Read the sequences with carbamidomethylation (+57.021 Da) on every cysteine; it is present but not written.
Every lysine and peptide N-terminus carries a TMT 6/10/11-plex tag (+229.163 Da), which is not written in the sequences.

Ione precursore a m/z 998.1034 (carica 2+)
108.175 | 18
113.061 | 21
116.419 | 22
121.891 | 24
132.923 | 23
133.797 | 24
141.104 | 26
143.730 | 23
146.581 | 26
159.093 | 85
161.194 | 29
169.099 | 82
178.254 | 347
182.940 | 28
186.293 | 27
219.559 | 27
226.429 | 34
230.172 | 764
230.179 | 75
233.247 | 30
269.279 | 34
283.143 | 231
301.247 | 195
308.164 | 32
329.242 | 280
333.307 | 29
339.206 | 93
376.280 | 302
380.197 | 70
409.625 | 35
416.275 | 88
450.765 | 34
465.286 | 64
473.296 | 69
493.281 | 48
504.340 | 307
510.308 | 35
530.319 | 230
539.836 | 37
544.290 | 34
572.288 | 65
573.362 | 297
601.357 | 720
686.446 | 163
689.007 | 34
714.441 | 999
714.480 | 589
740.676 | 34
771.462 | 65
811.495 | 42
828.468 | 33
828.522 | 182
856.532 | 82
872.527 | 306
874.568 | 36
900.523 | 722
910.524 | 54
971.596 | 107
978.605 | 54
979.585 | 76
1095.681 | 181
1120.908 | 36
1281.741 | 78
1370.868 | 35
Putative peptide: VSGGALWVPANPLQK
P(correct): 99%
PTMs: only the fixed ones | Elemental formula: C87[13C]8H153N21[15N]2O23 | Calculated mass: 1994.1719 Da | Mass error: +10.2 ppm | Explained intensity: 80% | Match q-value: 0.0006 | Source protein: Fumarate reductase/succinate dehydrogenase flavoprotein domain protein (Dhaf_0777, B8FWV5) | Residues: 91-105
Fragment assignments: y1 +K at 376.280 | y2 +Q at 504.340 | y4 +PL at 714.480 | y5 +N at 828.522 | y8 +VPA at 1095.681 | b1 +V at 329.242 | b2 +S at 416.275 | b3 +G at 473.296 | b4 +G at 530.319 | b5 +A at 601.357 | b6 +L at 714.441 | b7 +W at 900.523 | y5-17 at 811.495 | y7-17 at 979.585 | y8-17(2+) at 539.836 | a1 at 301.247 | a5 at 573.362 | a6 at 686.446 | a7 at 872.527 | PA-28 internal at 141.104 | PA internal at 169.099 | PAN internal at 283.143 | PLQ internal at 339.206 | PANP internal at 380.197 | PANPL internal at 493.281 | imm W at 159.093 | tag ion at 230.172

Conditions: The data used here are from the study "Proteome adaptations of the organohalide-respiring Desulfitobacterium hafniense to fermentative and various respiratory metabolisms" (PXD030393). Source species: Desulfitobacterium hafniense DCB-2. Experimental condition: strain: DCB-2; material: cells; extract: OFF-Gel peptide fraction; fraction: 12. Proteolysis: trypsin. Tandem mass spectra were obtained on Orbitrap Fusion Lumos by means of HCD fragmentation.